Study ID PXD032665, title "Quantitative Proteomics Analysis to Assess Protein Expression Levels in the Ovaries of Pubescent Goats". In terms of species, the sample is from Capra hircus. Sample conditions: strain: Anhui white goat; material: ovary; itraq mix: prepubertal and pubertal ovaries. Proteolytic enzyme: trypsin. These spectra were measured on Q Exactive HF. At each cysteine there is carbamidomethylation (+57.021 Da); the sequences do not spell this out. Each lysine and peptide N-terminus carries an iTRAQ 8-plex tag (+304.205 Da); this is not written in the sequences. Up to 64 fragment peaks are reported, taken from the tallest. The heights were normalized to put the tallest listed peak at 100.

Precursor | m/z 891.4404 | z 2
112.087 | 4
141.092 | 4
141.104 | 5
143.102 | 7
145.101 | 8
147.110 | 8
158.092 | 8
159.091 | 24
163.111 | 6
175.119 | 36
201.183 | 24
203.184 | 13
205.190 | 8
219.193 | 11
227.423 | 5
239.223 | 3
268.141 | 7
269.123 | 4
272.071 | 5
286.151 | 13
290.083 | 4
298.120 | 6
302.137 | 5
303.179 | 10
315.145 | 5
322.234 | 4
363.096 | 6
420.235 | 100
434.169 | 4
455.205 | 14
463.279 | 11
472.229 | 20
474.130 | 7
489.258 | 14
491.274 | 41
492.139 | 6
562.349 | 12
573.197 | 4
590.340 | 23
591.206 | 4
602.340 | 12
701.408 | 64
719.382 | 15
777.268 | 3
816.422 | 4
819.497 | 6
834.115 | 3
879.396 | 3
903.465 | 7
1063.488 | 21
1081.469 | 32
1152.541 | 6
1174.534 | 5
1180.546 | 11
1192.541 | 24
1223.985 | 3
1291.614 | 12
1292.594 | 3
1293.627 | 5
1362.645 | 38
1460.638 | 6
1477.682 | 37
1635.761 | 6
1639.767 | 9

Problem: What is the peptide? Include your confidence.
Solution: DAVECSDVIWQR
Certainty: secure, 99%
Not ruled out: none found

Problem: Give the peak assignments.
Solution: 112.087 imm(R-NH3), 158.092 y1-NH3, 159.091 imm(W), 175.119 y1, 272.071 internal EC-H2O, 286.151 y2-NH3, 290.083 internal EC, 302.137 internal SDV, 303.179 y2, 315.145 internal WQ, 363.096 internal CSD, 420.235 b1, 463.279 a2, 472.229 y3-NH3, 489.258 y3, 491.274 b2, 492.139 internal ECSD, 562.349 a3, 590.340 b3, 602.340 y4, 701.408 y5, 719.382 b4, 816.422 y6, 903.465 y7, 1063.488 y8, 1081.469 b7, 1152.541 a8, 1174.534 y9-H2O, 1180.546 b8, 1192.541 y9, 1291.614 y10, 1293.627 b9, 1362.645 y11

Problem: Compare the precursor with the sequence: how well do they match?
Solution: We calculate m/z 891.4433, so the error is -3.3 ppm.

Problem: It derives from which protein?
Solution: LanC-like protein 2 (A0A8C2PA91), residues 341 to 352 (shared; other genes: 1).